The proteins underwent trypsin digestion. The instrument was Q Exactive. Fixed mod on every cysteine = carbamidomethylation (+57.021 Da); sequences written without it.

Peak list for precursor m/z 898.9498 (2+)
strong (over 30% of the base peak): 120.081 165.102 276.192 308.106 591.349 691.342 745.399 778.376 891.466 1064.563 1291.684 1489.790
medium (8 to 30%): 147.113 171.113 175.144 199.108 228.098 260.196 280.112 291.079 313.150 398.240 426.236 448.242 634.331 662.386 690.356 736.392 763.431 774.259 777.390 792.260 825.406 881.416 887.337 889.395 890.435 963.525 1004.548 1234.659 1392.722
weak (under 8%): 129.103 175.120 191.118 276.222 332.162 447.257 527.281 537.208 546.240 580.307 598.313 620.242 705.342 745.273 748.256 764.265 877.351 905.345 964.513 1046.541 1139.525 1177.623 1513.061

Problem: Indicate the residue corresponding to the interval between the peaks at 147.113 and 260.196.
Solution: The residue mass of leucine or isoleucine (L/I) is 113.084, which matches the gap of 113.083.

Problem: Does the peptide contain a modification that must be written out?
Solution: No.

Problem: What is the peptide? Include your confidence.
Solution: FCPTGGITAETAPSFLK
Match probability: 0.99

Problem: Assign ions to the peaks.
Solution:
120.081,Imm-F
129.103,y1-H2O+
147.113,y1+
171.113,int GI
199.108,int PT
260.196,y2+
280.112,a2+
308.106,b2+
313.150,int PTGG
332.162,int PSF
426.236,int PTGGI
527.281,int PTGGIT
591.349,y5+
620.242,b6+
662.386,y6+
736.392,y15-H2O++
745.399,y15++
763.431,y7+
825.406,y16++
890.435,prec-NH3++
963.525,y9+
1046.541,y10-H2O+
1064.563,y10+
1177.623,y11+
1234.659,y12+
1291.684,y13+
1392.722,y14+
1489.790,y15+

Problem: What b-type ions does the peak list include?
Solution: b2 and b6.

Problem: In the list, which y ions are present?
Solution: y1, y2, y5, y6, y7, y9, y10, y11, y12, y13, y14, y15 and y16.

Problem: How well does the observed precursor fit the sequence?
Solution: Calculated m/z 898.9480 implies an error of +2.0 ppm.